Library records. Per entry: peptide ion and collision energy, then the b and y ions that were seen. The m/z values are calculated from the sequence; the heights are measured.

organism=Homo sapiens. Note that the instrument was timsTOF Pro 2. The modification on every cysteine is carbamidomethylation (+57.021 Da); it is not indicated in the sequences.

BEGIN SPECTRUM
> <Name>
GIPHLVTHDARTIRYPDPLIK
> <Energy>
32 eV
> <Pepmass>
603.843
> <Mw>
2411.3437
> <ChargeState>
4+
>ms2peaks
260.197,0.513 "y2"|373.281,0.104 "y3"|405.224,0.145 "b4"|470.334,1.000 "y4"|518.309,0.086 "b5"|521.277,0.080 "b10++"|
557.835,0.103 "y9++"|599.328,0.150 "b11++"|608.358,0.107 "y10++"|617.377,0.074 "b6"|682.413,0.117 "y6"|686.409,0.088 "y11++"|
718.425,0.028 "b7"|721.928,0.224 "y12++"|779.441,0.132 "y13++"|845.477,0.073 "y7"|847.970,0.128 "y14++"|855.484,0.070 "b8"|
898.494,0.116 "y15++"|948.029,0.164 "y16++"|970.510,0.233 "b9"|972.016,0.069 "b17++"|1004.571,0.271 "y17++"|1073.100,0.082 "y18++"|
1077.084,0.127 "b19++"|1411.781,0.010 "b13"
END SPECTRUM

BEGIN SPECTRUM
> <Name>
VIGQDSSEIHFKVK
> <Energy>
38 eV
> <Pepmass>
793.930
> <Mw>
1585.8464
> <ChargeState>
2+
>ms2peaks
270.181,1.000 "b3"|374.276,0.570 "y3"|398.240,0.618 "b4"|513.267,0.826 "b5"|521.345,0.477 "y4"|658.404,0.618 "y5"|
771.488,0.698 "y6"|816.373,0.631 "b8"|900.530,0.497 "y7"|929.457,0.309 "b9"|987.562,0.591 "y8"|1066.516,0.329 "b10"|
1074.594,0.570 "y9"|1189.621,0.255 "y10"|1213.585,0.141 "b11"|1341.680,0.591 "b12"|1374.701,0.543 "y12"|1487.785,0.456 "y13"
END SPECTRUM

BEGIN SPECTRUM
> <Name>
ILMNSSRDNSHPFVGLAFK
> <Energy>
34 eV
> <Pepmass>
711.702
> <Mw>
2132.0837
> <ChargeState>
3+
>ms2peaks
294.181,0.405 "y2"|365.218,0.551 "y3"|439.760,0.980 "y8++"|535.324,0.473 "y5"|551.806,0.429 "y10++"|608.827,0.659 "y11++"|
628.296,1.000 "b11++"|634.392,0.439 "y6"|646.323,0.268 "b6"|744.391,0.424 "y13++"|750.357,0.888 "b13++"|781.461,0.478 "y7"|
787.907,0.410 "y14++"|799.891,0.342 "b14++"|828.402,0.419 "b15++"|878.513,0.532 "y8"|884.944,0.419 "b16++"|888.445,0.537 "y16++"|
917.451,0.449 "b8"|920.462,0.327 "b17++"|953.965,0.434 "y17++"|993.996,0.483 "b18++"|1010.507,0.498 "y18++"|1015.572,0.317 "y9"|
1118.526,0.190 "b10"|1255.585,0.273 "b11"
END SPECTRUM

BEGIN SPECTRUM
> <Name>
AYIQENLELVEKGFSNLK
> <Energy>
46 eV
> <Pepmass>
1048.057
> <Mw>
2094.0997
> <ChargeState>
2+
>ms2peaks
235.108,0.990 "b2"|461.272,0.552 "y4"|605.293,0.914 "b5"|665.362,0.419 "y6"|719.336,0.571 "b6"|793.457,0.695 "y7"|
832.420,0.505 "b7"|922.499,0.695 "y8"|961.463,1.000 "b8"|1021.568,0.714 "y9"|1074.547,0.848 "b9"|1134.652,0.086 "y10"|
1173.615,0.581 "b10"|1263.694,0.590 "y11"|1376.778,0.409 "y12"|1430.753,0.362 "b12"|1619.864,0.467 "y14"
END SPECTRUM

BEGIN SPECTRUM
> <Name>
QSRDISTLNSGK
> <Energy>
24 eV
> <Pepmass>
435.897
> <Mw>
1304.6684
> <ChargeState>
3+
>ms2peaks
291.166,0.690 "y3"|300.659,1.000 "b5++"|405.209,0.323 "y4"|487.226,0.413 "b4"|518.293,0.426 "y5"|589.312,0.768 "y11++"|
619.341,0.987 "y6"|706.373,0.574 "y7"|788.390,0.471 "b7"
END SPECTRUM

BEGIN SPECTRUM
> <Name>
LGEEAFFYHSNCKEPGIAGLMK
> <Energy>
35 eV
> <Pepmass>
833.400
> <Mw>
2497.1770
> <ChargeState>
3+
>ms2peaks
278.153,0.573 "y2"|300.155,0.726 "b3"|429.198,0.348 "b4"|500.235,0.524 "b5"|519.296,0.573 "y5"|522.299,0.726 "y10++"|
602.315,0.854 "y11++"|632.380,0.488 "y6"|647.304,0.299 "b6"|659.336,0.549 "y12++"|689.401,0.317 "y7"|728.304,0.457 "b12++"|
771.382,0.866 "y14++"|786.454,0.421 "y8"|792.351,0.860 "b13++"|852.913,1.000 "y15++"|856.872,0.604 "b14++"|915.497,0.189 "y9"|
926.448,0.287 "y16++"|957.435,0.787 "b8"|999.982,0.671 "y17++"|1035.500,0.512 "y18++"|1100.022,0.829 "y19++"|1111.023,0.323 "b20++"|
1164.543,0.604 "y20++"|1193.054,0.542 "y21++"
END SPECTRUM

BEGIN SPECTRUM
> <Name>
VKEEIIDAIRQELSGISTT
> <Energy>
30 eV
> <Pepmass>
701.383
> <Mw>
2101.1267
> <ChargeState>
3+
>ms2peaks
221.113,0.169 "y2"|228.171,0.134 "b2"|308.145,0.198 "y3"|357.213,0.147 "b3"|414.229,0.177 "b7++"|421.229,0.139 "y4"|
478.251,0.122 "y5"|486.256,0.082 "b4"|565.283,0.137 "y6"|584.340,0.132 "b10++"|599.340,0.128 "b5"|648.370,0.141 "b11++"|
678.367,0.016 "y7"|712.424,0.076 "b6"|712.891,0.284 "b12++"|769.433,0.130 "b13++"|807.409,0.081 "y8"|812.949,0.415 "b14++"|
827.451,0.114 "b7"|841.460,0.625 "b15++"|898.002,1.000 "b16++"|898.488,0.136 "b8"|937.989,0.136 "y17++"|941.518,0.469 "b17++"|
992.042,0.200 "b18++"|1011.572,0.088 "b9"|1091.569,0.085 "y10"|1167.673,0.075 "b10"|1424.774,0.029 "b12"
END SPECTRUM

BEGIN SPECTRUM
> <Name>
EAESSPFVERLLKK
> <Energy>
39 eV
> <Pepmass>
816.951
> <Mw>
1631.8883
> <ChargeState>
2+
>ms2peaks
275.208,0.825 "y2"|330.130,0.535 "b3"|388.292,1.000 "y3"|501.376,0.781 "y4"|657.477,0.438 "y5"|786.520,0.895 "y6"|
847.383,0.754 "b8"|885.588,0.290 "y7"|1032.656,0.544 "y8"|1129.709,0.781 "y9"|1216.741,0.518 "y10"|1303.773,0.631 "y11"|
1358.695,0.377 "b12"|1432.816,0.500 "y12"|1486.790,0.702 "b13"
END SPECTRUM

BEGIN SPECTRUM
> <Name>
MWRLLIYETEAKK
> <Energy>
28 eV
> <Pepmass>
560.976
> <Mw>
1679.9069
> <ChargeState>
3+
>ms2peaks
346.245,0.410 "y3"|350.702,0.427 "b5++"|353.193,0.309 "y6++"|407.244,0.519 "b6++"|434.724,0.610 "y7++"|475.287,0.393 "y4"|
491.266,0.366 "y8++"|547.808,0.454 "y9++"|576.335,0.424 "y5"|587.312,0.251 "b4"|700.396,1.000 "b5"|705.378,0.393 "y6"|
775.440,0.702 "y12++"|813.480,0.410 "b6"|868.441,0.525 "y7"|976.544,0.451 "b7"|981.525,0.169 "y8"|1406.714,0.031 "b11"
END SPECTRUM

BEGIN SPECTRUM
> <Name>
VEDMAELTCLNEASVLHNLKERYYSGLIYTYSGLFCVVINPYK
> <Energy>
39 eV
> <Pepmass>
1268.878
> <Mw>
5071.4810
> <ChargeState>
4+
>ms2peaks
407.229,0.897 "y3"|521.272,0.697 "y4"|626.842,0.761 "y10++"|634.356,0.574 "y5"|675.265,0.303 "b6"|832.493,0.381 "y7"|
889.397,0.355 "b8"|968.997,0.452 "y16++"|992.523,0.381 "y8"|1139.592,0.258 "y9"|1309.697,1.000 "y11"|1396.729,0.277 "y12"
END SPECTRUM

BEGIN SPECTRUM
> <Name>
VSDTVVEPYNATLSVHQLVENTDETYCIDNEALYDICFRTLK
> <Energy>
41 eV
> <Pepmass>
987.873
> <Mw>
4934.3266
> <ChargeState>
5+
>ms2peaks
302.135,0.693 "b3"|403.182,0.474 "b4"|502.251,0.460 "b5"|517.346,0.364 "y4"|601.319,0.408 "b6"|608.313,0.627 "y9++"|
730.362,0.298 "b7"|821.917,0.614 "y13++"|827.415,0.259 "b8"|856.928,0.360 "b16++"|879.430,0.224 "y14++"|935.972,0.408 "y15++"|
937.529,0.316 "y7"|977.499,0.417 "b18++"|1015.987,1.000 "y16++"|1027.034,0.860 "b19++"|1091.555,0.452 "b20++"|1097.519,0.382 "y17++"|
1148.043,0.298 "y18++"|1148.576,0.504 "b21++"|1175.558,0.171 "b11"|1199.100,0.460 "b22++"|1212.564,0.570 "y19++"|1256.614,0.263 "b23++"|
1270.078,0.390 "y20++"|1276.606,0.333 "b12"|1321.135,0.390 "b24++"|1371.659,0.342 "b25++"|1377.623,0.443 "y22++"|1453.191,0.320 "b26++"|
1491.678,0.544 "y24++"|1548.220,0.272 "y25++"
END SPECTRUM

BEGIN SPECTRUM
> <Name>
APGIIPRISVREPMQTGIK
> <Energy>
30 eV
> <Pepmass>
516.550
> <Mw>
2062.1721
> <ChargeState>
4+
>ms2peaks
317.218,0.611 "y3"|418.266,0.443 "y4"|452.234,0.785 "y8++"|546.325,0.646 "y5"|579.819,1.000 "y10++"|623.335,0.641 "y11++"|
677.365,0.455 "y6"|679.877,0.862 "y12++"|774.418,0.395 "y7"|806.454,0.515 "y14++"|902.499,0.593 "b17++"|903.460,0.377 "y8"|
1358.746,0.054 "y12"
END SPECTRUM

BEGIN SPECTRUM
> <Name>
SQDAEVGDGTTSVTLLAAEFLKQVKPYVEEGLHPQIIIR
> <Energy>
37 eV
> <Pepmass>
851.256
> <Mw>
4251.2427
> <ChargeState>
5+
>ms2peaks
331.125,0.551 "b3"|402.162,1.000 "b4"|531.205,0.335 "b5"|630.273,0.468 "b6"|687.294,0.316 "b7"|702.404,0.626 "y12++"|
739.482,0.310 "y6"|802.321,0.563 "b8"|859.343,0.462 "b9"|876.541,0.234 "y7"|989.625,0.430 "y8"|1061.438,0.304 "b11"|
1339.755,0.411 "y23++"|1503.363,0.418 "y26++"
END SPECTRUM